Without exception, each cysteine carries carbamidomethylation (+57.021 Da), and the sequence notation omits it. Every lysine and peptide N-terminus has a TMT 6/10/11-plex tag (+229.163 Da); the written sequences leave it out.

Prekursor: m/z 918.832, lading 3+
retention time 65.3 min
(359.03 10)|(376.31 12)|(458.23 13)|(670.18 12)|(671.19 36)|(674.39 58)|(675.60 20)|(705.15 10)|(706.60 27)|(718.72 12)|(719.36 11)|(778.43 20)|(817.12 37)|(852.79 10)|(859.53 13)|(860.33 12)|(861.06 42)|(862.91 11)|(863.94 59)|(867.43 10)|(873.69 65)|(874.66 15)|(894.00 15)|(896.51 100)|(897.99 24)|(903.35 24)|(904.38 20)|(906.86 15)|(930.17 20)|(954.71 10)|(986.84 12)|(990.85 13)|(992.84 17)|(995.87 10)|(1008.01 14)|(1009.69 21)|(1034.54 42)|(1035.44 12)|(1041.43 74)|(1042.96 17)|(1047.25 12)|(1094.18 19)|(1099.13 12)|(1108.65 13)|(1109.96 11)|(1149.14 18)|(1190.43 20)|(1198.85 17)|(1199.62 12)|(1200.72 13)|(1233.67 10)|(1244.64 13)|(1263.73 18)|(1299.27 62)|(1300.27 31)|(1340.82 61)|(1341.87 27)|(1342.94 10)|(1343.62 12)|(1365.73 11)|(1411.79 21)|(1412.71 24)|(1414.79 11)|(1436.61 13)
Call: not identified

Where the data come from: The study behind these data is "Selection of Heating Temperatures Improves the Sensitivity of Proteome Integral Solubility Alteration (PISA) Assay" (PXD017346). The sample material stems from Homo sapiens. Conditions of this sample: material: cell line lysate. Protease: trypsin. The peptide ions were fragmented by CID; the mass spectrometer was Orbitrap Fusion. Fragment m/z values are accurate only to about 0.5.